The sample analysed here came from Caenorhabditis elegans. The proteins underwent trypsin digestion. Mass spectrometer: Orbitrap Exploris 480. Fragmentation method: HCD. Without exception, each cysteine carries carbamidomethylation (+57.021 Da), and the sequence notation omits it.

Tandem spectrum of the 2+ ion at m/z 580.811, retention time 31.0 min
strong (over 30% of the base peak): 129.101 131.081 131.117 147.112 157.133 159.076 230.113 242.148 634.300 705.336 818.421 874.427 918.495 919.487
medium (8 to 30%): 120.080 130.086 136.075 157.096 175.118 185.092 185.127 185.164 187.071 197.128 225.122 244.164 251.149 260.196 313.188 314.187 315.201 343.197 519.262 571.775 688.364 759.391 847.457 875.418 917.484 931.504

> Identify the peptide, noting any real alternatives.
SAAILADGSDLK - near certain

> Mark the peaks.
y1-H2O at 129.101, y1-NH3 at 130.086, a2 at 131.081, y1 at 147.112, internal AI-CO at 157.133, b2 at 159.076, internal AI at 185.127, internal AD at 187.071, b3 at 230.113, y2 at 260.196, a4 at 315.201, b4 at 343.197, y6 at 634.300, y7 at 705.336, y8 at 818.421, y9 at 931.504

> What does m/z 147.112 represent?
m/z 147.112 is labelled y1, which refers to the last residue (K), charge 1+.